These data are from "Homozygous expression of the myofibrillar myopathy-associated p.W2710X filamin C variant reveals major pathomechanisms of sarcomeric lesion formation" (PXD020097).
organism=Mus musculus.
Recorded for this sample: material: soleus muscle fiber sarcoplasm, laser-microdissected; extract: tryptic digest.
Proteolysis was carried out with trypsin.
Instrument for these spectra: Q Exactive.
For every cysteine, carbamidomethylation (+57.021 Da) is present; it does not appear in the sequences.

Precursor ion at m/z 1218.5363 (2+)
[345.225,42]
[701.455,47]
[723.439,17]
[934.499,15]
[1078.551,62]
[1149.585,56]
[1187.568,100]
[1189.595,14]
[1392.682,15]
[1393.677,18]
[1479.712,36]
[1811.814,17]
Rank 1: DSGTYTCTASNEAGSSSSSAAVAVR (strong, 90%)
Theoretical neutral mass: 2435.0507 Da
Precursor error: +3.0 ppm
Protein: Titin (Ttn, A2ASS6)
Organism: Mus musculus
Measured neutral mass: 2435.058 Da
Residues whose order the peaks leave open: D1-T6, C7-A9, N11-E12, G14-S15, S16-V22, A23-R25
Identified fragments: y3 (345.225), y10 (934.499), y12 (1078.551), y13 (1149.585), y15 (1392.682), y15 isotope (1393.677), y16 (1479.712), y19 (1811.814)